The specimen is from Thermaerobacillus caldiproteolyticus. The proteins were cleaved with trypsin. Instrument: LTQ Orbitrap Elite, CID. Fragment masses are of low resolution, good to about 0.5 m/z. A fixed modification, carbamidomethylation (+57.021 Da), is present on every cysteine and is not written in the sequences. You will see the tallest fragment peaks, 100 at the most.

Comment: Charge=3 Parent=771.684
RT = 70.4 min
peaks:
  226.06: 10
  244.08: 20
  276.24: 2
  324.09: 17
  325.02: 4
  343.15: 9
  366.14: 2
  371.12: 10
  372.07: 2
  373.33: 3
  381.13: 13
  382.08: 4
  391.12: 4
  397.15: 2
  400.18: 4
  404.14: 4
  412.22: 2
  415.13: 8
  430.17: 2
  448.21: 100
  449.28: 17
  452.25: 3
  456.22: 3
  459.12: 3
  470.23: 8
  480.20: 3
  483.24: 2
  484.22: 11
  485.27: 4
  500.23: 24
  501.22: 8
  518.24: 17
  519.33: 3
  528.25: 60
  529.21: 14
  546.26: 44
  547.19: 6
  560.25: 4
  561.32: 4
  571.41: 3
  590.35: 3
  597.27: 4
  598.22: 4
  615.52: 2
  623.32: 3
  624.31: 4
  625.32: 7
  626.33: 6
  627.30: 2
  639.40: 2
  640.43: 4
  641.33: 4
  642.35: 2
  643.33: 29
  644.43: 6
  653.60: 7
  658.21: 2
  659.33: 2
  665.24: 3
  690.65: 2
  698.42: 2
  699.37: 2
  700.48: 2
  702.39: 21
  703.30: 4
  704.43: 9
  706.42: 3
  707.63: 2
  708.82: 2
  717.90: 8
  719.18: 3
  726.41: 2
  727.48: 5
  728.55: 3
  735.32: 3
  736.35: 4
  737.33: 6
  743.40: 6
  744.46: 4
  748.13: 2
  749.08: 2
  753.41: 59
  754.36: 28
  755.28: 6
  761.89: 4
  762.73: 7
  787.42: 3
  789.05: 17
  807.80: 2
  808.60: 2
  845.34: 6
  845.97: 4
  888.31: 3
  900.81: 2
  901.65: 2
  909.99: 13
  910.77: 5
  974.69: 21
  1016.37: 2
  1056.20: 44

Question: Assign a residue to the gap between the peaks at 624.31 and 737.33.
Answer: The spacing of 113.02 matches leucine or isoleucine (L/I), whose residue mass is 113.08.

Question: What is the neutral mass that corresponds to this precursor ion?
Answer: 2312.030 Da = 3 × (m/z − 1.00728).

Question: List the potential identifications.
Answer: AMYEELAAEGEENSGTHALYK
Estimated confidence: 99%

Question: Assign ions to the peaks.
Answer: 366.14 b3; 624.31 b5; 704.43 y19(3+); 717.90 y13(2+); 737.33 b6; 753.41 y14(2+); 789.05 y15(2+); 909.99 y17(2+); 974.69 y18(2+); 1056.20 y19(2+)

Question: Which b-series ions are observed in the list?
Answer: b3, b5 and b6.

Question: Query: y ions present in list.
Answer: y13, y14, y15, y17, y18 and y19.